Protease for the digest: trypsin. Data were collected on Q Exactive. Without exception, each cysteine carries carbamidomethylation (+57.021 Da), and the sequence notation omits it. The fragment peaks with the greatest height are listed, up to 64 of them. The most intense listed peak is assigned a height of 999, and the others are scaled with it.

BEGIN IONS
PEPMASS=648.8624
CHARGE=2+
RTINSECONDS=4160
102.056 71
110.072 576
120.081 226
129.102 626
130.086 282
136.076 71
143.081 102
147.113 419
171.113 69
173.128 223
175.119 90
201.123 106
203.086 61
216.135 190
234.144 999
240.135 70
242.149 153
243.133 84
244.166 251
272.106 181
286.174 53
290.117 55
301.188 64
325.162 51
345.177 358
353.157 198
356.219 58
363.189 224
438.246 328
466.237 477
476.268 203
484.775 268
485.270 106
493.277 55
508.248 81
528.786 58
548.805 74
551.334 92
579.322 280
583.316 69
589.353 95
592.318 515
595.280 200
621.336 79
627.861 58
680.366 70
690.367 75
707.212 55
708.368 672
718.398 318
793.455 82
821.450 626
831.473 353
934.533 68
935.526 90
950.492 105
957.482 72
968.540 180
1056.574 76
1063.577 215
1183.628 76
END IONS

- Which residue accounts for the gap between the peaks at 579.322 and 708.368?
  Gap 129.046: glutamate (E), residue mass 129.043.

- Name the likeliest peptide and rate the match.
  ISGAHIEIIESK - confident, 99%

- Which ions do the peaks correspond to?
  [(102.056, "imm(E)"), (110.072, "imm(H)"), (129.102, "y(1)-18"), (130.086, "y(1)-17"), (147.113, "y(1)"), (173.128, "a(2)"), (201.123, "b(2)"), (216.135, "y(2)-18"), (234.144, "y(2)"), (240.135, "b(3)-18"), (243.133, "int IE"), (345.177, "y(3)-18"), (353.157, "int SGAH"), (356.219, "int IEI"), (363.189, "y(3)"), (438.246, "a(5)"), (466.237, "b(5)"), (476.268, "y(4)"), (484.775, "y(8)^2"), (493.277, "int HIEI"), (548.805, "y(10)^2"), (579.322, "b(6)"), (583.316, "y(11)-18^2"), (589.353, "y(5)"), (592.318, "y(11)^2"), (680.366, "a(7)"), (708.368, "b(7)"), (718.398, "y(6)"), (793.455, "a(8)"), (821.450, "b(8)"), (831.473, "y(7)"), (934.533, "b(9)"), (968.540, "y(8)"), (1063.577, "b(10)"), (1183.628, "y(11)")]

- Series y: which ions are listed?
  y1, y2, y3, y4, y5, y6, y7, y8, y10 and y11.